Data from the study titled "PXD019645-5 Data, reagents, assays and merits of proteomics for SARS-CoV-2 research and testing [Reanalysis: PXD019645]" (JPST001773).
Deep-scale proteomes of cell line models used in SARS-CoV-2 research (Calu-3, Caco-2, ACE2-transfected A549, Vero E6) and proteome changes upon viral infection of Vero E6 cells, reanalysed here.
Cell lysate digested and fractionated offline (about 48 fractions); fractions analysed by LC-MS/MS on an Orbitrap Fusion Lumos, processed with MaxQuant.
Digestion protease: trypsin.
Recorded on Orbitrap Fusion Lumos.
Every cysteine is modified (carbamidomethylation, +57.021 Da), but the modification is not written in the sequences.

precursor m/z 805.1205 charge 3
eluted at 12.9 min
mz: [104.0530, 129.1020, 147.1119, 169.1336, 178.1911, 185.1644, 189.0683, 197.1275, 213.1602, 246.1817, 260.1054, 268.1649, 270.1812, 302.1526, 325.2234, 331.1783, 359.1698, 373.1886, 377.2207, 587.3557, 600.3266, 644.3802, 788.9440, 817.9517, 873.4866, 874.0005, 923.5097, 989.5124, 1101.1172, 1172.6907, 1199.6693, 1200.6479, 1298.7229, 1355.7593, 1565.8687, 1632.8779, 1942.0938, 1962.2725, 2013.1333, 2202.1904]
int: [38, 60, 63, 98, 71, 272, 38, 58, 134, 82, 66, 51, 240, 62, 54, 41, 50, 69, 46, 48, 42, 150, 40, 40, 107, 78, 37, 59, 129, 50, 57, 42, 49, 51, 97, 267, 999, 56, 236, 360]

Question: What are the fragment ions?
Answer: {"147.1119": "y1 +K", "246.1817": "y2 +V", "377.2207": "y3 +M", "587.3557": "y5 +PL", "644.3802": "y6 +G", "1632.8779": "y15", "873.4866": "y16^2+ +L", "1942.0938": "y18 +PV", "2013.1333": "y19 +A", "213.1602": "b2 +VL", "270.1812": "b3 +G", "129.1020": "y1-H2O", "185.1644": "a2", "169.1336": "int(PV-CO)", "189.0683": "int(GM)", "197.1275": "int(PV)", "260.1054": "int(GMA)", "268.1649": "int(APV)", "302.1526": "int(LGM)", "373.1886": "int(LGMA)", "104.0530": "immonium M"}

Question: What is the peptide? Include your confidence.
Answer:
- VLGMAPVLGPRPPQEQVGPLMVK	99%

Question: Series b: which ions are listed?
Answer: b2 and b3.

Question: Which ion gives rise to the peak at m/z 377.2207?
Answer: The peak at m/z 377.2207 is y3: the last 3 residues (MVK), charge 1+.

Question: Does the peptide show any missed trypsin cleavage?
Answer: No missed sites.